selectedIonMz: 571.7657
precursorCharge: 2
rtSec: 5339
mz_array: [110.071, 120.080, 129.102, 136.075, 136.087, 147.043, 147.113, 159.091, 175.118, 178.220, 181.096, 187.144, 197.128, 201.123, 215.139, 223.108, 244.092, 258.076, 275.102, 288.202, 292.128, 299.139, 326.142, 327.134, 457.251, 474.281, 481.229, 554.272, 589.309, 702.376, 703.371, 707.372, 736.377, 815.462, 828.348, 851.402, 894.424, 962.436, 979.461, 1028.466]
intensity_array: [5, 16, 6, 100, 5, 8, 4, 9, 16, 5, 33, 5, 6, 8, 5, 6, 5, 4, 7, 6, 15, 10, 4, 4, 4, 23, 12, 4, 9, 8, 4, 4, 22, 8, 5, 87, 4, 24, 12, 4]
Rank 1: YQDFDWLR
Confidence in the match: 99%
Monoisotopic mass: 1141.5193 Da
Explained intensity: 70%
Backbone bonds with an ion: 7 of 7
Source protein: Sorting nexin-30 (SNX30, Q5VWJ9)
Position in protein: 133-140
Protein's organism: Homo sapiens
Measured neutral mass: 1141.517 Da
Order not shown by the fragments: none
Labelled peaks:
120.080	imm(F)
136.075	imm(Y)
159.091	imm(W)
175.118	y1
244.092	QD internal
275.102	b2-17
288.202	y2
292.128	b2
457.251	y3-17
474.281	y3
481.229	y7-18^2
589.309	y4
736.377	y5
851.402	y6
962.436	y7-17
979.461	y7

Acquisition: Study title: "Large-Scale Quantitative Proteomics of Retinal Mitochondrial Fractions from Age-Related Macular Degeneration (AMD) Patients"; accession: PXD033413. Source organism: Homo sapiens. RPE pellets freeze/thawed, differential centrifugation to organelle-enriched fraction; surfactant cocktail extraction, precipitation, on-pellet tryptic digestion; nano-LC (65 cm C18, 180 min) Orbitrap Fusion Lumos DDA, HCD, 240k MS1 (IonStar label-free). The sample: material: retinal pigment epithelium, organelle-enriched fraction; clinical group: no AMD (Minnesota Grading System stage 1). The peptides come from proteins digested with trypsin. Instrument for these spectra: Orbitrap Fusion Lumos.